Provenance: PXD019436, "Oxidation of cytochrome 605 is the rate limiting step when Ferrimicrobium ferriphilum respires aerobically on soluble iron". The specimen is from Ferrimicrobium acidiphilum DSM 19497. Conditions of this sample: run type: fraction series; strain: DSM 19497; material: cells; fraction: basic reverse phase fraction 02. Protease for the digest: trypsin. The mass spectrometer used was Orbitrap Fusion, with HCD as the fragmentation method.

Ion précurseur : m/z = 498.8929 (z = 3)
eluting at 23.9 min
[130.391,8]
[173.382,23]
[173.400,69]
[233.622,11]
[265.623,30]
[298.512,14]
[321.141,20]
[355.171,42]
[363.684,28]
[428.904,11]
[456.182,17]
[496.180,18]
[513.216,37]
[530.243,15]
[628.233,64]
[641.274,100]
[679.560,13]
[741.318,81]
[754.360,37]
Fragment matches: 456.182 is y4, 628.233 is y6, 741.318 is y7, 513.216 is b4, 641.274 is b5, 321.141 is b5^2, 754.360 is b6
Best hit: HVEM[+15.9949]QIIGDAHDN [85%]; else something else [15%]
Mods: oxidation on M4
Precursor mass error: -0.0 ppm
Bonds covered: 5 of 12
From protein: biotin carboxylase (accA1, A0A0D8FYI1)
Measured neutral mass: 1493.657 Da
Peptide ends: one end was not made by the enzyme
Residues the ladder does not order: H1-M4, G8-D9, A10-N13